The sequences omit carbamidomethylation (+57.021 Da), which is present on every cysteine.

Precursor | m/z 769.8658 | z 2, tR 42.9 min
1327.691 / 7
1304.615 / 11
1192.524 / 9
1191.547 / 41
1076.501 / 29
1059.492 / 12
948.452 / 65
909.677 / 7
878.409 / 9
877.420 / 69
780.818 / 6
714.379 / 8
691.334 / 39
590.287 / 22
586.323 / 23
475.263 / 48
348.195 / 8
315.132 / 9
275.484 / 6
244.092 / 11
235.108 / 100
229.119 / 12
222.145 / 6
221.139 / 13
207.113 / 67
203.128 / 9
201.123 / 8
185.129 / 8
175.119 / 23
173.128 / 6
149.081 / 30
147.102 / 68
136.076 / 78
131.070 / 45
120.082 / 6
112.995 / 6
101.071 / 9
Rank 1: YALDQAWTDSVNR
Estimated confidence: secure
Elemental formula: C67H99N19O23
Matched intensity: 72%
Bond coverage: 9 of 12
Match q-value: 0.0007
Species: Oryza sativa
Neutral mass: 1537.717 Da
Order taken from the database: Y1-A2, S10-N12
Assignments: imm. Q 101.071 | imm. Y 136.076 | y1 175.119 | int AL 185.129 | int LD-28 201.123 | a2 207.113 | int LD 229.119 | b2 235.108 | int DQ 244.092 | int DQA 315.132 | b3 348.195 | y4 475.263 | y5 590.287 | y6 691.334 | y7 877.420 | y8 948.452 | y9-17 1059.492 | y9 1076.501 | y10 1191.547 | y11 1304.615

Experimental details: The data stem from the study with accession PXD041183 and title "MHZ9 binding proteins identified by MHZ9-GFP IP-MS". The sample derives from Oryza sativa. Seedlings treated with ethylene, proteins extracted in NP-40 IP buffer, GFP-Trap bead immunoprecipitation, elution in SDS loading buffer; LC-MS/MS on a Q Exactive. Recorded for this sample: material: etiolated seedlings; treatment: ethylene; dose: 10 μL/L; time: 8 h ethylene, 2-day-old seedlings; extract: GFP-Trap immunoprecipitation. The peptides come from proteins digested with trypsin. Spectra were acquired on Q Exactive.